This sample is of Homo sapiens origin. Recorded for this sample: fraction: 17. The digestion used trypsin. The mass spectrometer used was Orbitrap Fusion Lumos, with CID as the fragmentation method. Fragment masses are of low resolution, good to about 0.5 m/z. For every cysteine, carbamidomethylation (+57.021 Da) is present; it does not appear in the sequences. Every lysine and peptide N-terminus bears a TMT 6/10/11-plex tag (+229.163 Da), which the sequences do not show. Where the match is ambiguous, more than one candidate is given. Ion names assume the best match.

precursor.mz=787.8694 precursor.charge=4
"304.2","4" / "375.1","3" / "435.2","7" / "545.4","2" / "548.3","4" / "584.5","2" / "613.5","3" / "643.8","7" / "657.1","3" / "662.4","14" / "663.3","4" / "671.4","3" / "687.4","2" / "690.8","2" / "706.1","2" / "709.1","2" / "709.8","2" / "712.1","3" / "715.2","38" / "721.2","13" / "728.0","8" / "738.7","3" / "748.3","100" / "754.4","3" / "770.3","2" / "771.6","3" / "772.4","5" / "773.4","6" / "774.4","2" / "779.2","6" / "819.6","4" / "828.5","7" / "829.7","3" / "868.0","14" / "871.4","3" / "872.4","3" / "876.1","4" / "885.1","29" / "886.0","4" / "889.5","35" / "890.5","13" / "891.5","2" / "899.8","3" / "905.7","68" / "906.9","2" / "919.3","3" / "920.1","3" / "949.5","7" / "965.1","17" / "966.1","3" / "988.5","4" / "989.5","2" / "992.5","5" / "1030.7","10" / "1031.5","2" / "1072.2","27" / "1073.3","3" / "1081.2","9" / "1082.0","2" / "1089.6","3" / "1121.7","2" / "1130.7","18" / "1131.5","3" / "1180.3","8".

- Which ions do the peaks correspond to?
  y2 +ER = 304.2; y3 +M = 435.2; y4 +L = 548.3; y5 +N = 662.4; y7 +VQ = 889.5; y8 +V = 988.5; y9 +T = 1089.6; b10++ = 728.0; b12++ +NS = 828.5; b13++ +L = 885.1; b14++ +C = 965.1; b15++ +M = 1030.7; b16++ +T = 1081.2; b17++ +V = 1130.7; b18++ +V = 1180.3; y6-H2O = 772.4; y6-NH3 = 773.4; y7-H2O = 871.4; y7-NH3 = 872.4; b16-H2O++ = 1072.2; y5 isotope = 663.3; y6-NH3 isotope = 774.4; y7 isotope = 890.5; y8 isotope = 989.5

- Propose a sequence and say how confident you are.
  MGFCTDREDINSLCMTVVQNLMER
Est. probability: 0.99

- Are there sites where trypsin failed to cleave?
  The sequence shows 1: after R7.